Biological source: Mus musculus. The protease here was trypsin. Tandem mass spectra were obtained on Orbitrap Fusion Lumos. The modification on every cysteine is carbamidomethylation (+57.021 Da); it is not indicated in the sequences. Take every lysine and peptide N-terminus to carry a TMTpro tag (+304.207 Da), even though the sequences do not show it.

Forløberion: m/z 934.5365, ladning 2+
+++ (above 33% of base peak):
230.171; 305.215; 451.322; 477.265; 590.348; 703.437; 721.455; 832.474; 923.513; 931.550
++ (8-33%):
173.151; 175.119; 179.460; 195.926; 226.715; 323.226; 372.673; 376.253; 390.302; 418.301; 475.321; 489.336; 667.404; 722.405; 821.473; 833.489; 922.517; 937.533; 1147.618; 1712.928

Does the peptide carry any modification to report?
No, nothing to report.

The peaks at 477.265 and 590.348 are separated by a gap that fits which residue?
Observed 113.083, residue mass 113.084, matched to leucine or isoleucine (L/I).

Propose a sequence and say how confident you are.
GDLLEVTDGNVK [very strong]

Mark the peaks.
305.215: cleaved tag
451.322: y1
477.265: b2
590.348: b3
703.437: b4
721.455: y4
832.474: b5
931.550: b6
937.533: y6
1147.618: b8

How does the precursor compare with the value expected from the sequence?
Against the calculated m/z of 934.5347, the error is +2.0 ppm.